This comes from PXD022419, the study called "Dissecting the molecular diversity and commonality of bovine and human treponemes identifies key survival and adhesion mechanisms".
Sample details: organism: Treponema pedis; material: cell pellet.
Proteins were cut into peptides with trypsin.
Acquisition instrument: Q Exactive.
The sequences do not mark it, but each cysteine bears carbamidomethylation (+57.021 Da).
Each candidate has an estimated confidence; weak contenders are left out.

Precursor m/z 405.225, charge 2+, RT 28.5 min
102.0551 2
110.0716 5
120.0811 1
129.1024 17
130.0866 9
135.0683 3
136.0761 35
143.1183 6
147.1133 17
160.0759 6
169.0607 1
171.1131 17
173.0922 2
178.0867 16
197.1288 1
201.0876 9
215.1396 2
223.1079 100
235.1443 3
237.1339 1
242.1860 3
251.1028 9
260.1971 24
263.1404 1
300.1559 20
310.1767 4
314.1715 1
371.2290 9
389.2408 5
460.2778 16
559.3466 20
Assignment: SYVAELK
Confidence: 99%
Elemental formula: C37H60N8O12
Intensity explained: 89%
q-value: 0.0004
Protein: Pyruvate ferredoxin/flavodoxin oxidoreductase (TPE_0803, S6A867)
Protein positions: 934-940
Precursor neutral mass: 808.435 Da
Order not fixed by the main ion series: S1-Y2
Peaks accounted for: 102.0551: imm(E), 129.1024: y1-H2O, 130.0866: y1-NH3, 136.0761: imm(Y), 143.1183: int(VA-CO), 147.1133: y1, 171.1131: int(VA), 173.0922: int(AE-CO), 201.0876: int(AE), 223.1079: a2, 235.1443: int(YV-CO), 242.1860: y2-H2O, 251.1028: b2, 260.1971: y2, 263.1404: int(YV), 300.1559: int(VAE), 314.1715: int(AEL), 371.2290: y3-H2O, 389.2408: y3, 460.2778: y4, 559.3466: y5